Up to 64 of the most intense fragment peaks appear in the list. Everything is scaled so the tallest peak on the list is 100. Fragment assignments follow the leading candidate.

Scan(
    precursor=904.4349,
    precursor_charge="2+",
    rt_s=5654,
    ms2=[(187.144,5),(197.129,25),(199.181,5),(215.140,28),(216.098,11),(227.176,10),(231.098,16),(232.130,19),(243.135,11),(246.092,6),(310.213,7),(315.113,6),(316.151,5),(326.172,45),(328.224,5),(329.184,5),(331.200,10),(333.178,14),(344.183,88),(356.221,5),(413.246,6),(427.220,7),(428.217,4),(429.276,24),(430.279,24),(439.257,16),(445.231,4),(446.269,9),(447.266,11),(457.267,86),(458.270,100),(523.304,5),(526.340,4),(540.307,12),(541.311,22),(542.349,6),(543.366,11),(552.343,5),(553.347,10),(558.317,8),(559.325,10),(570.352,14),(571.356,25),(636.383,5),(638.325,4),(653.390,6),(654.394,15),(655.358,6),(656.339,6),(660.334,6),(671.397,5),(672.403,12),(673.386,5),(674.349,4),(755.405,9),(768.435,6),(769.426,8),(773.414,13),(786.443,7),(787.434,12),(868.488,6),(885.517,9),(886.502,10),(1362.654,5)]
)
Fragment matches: 331.200 (y3) | 1362.654 (y13) | 246.092 (b2) | 315.113 (b3-H2O)
Assignment: NMSLGGTC[Carbamidomethyl]LNVGC[Carbamidomethyl]IPSK, weak

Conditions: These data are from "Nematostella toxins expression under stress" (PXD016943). Species: Nematostella vectensis. The sample: material: whole polyps (3 females pooled); strain: North Carolina population; treatment: control (20 °C, normal conditions). Proteins were cut into peptides with trypsin. The fragmentation method was HCD, and the measurements were made on Q Exactive.